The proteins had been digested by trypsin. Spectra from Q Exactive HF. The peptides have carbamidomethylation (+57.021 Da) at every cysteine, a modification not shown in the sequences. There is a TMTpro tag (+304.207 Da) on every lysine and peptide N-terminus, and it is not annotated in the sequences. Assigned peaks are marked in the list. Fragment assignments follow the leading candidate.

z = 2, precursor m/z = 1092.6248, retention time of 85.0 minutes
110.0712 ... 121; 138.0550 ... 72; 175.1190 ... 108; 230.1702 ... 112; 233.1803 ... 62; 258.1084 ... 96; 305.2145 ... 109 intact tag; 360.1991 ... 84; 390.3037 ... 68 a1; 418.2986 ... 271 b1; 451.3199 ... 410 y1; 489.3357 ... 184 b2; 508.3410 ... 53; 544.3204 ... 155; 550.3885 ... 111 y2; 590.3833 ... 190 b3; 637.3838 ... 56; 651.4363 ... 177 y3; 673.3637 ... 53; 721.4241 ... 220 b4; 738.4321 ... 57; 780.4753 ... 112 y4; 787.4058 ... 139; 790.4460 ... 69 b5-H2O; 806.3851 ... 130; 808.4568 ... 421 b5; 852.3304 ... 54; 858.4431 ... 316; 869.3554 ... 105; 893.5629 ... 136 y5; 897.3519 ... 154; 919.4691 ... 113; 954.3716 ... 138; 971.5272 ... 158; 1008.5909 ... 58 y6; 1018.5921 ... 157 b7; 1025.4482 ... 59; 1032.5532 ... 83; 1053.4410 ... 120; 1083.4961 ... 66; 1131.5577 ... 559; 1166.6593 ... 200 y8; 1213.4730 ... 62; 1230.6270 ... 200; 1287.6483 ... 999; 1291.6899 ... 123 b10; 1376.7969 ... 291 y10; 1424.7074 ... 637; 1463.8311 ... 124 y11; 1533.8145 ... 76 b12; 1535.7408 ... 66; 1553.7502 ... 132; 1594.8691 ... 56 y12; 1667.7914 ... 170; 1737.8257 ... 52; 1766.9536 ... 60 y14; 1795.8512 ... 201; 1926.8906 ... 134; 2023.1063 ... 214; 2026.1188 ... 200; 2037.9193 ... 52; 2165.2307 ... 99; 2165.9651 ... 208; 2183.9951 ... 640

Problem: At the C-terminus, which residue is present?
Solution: K, that is, lysine.

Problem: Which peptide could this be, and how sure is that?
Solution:
1. LATMSPIGTDLETVK	secure, 99%

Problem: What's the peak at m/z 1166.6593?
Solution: m/z 1166.6593 represents y8, namely the last 8 residues (GTDLETVK), charge 1+.

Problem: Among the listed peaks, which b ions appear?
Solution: b1, b2, b3, b4, b5, b7, b10 and b12.